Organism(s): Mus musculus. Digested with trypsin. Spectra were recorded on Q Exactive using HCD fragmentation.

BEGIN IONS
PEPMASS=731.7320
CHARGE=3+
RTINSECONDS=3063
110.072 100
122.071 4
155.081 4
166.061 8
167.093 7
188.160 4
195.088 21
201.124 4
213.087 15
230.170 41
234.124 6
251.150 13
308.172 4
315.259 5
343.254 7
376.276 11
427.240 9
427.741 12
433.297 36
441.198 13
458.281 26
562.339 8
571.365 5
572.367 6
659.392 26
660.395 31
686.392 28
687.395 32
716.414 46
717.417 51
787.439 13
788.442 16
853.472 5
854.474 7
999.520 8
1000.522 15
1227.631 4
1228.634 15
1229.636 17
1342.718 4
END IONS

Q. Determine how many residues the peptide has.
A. 16 residues long.

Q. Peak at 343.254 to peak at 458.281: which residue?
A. It works out to 115.027, which fits aspartate (D) (residue mass 115.027).

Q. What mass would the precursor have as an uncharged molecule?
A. 2192.174 Da, found by subtracting 1.00728 from the m/z and multiplying the difference by 3.

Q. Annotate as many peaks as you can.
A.
110.072 → immonium H
155.081 → internal GP
167.093 → internal HG-CO
195.088 → internal HG
213.087 → internal PD
230.170 → intact tag
251.150 → internal IH
308.172 → internal IHG
315.259 → a1
343.254 → b1
376.276 → y1
427.240 → y6(2+)
433.297 → y2
441.198 → internal PDID
458.281 → b2
562.339 → y3
571.365 → b3
659.392 → y4
686.392 → b4
716.414 → y5
787.439 → b5
853.472 → y6
999.520 → b7
1227.631 → b9

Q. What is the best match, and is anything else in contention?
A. [TMT6plex]-LDIDTPDIDIHGPEGK[TMT6plex] (firm)

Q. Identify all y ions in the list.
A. y1, y2, y3, y4, y5 and y6.

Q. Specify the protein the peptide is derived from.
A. AHNAK nucleoprotein (Ahnak, E9Q616), residues 4338 to 4353.

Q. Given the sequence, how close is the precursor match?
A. theoretical_mz=731.7316; error=+0.5 ppm.

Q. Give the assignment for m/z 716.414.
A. For m/z 716.414, the assignment is y5: the last 5 residues (GPEGK), charge 1+.